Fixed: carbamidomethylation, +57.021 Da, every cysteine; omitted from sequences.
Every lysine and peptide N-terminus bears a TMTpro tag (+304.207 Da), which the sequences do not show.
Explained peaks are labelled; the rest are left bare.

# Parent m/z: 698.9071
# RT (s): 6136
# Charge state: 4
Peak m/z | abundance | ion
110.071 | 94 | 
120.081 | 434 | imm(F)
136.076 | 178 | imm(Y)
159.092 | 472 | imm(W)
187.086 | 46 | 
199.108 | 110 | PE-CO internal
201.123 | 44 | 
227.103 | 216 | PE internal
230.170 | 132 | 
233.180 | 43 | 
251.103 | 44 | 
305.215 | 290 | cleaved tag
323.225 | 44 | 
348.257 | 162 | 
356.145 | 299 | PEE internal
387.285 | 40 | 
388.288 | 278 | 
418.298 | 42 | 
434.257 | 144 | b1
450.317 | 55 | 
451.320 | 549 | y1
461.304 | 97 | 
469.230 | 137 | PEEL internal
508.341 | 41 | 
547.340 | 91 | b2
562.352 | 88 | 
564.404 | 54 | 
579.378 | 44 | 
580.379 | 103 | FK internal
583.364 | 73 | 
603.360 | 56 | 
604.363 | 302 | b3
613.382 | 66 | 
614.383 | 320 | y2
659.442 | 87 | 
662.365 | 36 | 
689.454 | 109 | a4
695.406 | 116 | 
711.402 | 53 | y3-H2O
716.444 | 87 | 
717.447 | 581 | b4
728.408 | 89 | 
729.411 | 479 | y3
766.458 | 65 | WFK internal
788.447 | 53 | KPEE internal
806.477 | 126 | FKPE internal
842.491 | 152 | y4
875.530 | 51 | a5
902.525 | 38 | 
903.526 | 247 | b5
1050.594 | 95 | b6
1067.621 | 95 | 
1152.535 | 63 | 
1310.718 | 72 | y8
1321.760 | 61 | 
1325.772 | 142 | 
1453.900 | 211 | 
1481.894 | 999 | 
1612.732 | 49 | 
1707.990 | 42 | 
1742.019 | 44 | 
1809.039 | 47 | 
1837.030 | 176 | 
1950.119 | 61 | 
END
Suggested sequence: EIGLWFKPEELIDYK
Confidence: very strong, 99%
Modified residues: only the fixed ones | Chemical formula: C115[13C]21H209N21[15N]6O34 | Error: +0.4 ppm | Order taken from the database: P8-L11

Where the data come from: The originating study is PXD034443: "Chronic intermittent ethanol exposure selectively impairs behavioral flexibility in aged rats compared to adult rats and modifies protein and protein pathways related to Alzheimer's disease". The sample was taken from Rattus norvegicus. The sample: material: hippocampus; time: young adult (8 weeks old at start); tmt mix: ethanol gavage and water gavage rats; fraction: 9. Digestion of the proteins employed trypsin. Which instrument? Q Exactive HF.